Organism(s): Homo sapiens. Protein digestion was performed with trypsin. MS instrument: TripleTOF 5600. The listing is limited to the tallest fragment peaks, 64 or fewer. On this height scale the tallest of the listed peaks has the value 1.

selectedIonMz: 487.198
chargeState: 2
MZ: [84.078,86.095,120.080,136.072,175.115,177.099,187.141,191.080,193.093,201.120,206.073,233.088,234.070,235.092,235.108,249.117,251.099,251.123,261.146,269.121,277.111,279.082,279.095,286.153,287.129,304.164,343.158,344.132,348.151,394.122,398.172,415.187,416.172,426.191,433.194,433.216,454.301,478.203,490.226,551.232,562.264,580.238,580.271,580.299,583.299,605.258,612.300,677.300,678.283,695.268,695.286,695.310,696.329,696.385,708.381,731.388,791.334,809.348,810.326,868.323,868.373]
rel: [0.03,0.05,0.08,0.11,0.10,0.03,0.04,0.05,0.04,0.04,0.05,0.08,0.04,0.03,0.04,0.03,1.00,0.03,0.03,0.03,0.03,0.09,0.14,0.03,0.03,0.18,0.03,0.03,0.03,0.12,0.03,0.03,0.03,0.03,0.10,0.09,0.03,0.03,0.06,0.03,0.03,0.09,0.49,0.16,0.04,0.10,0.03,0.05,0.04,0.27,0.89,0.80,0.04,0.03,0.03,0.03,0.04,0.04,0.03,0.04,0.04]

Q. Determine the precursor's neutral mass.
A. Multiplying (m/z − 1.00728) by 2 gives a neutral mass of 972.381 Da.

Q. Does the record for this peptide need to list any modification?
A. Negative.

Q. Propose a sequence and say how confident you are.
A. DYDFEER
Confidence: very likely

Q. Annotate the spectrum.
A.
120.080 imm(F)
251.099 a2
279.095 b2
286.153 y2-H2O
287.129 y2-NH3
304.164 y2
348.151 y5(2+)
394.122 b3
415.187 y3-H2O
416.172 y3-NH3
562.264 y4-H2O
580.271 y4
677.300 y5-H2O
678.283 y5-NH3
695.310 y5

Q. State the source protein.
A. Zinc finger matrin-type protein 2 (ZMAT2, Q96NC0), residues 139 to 145.

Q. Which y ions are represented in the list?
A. y2, y4 and y5.

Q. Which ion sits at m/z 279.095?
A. m/z 279.095, ion b2, the first 2 residues (DY), charge 1+.

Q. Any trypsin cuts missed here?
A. Zero.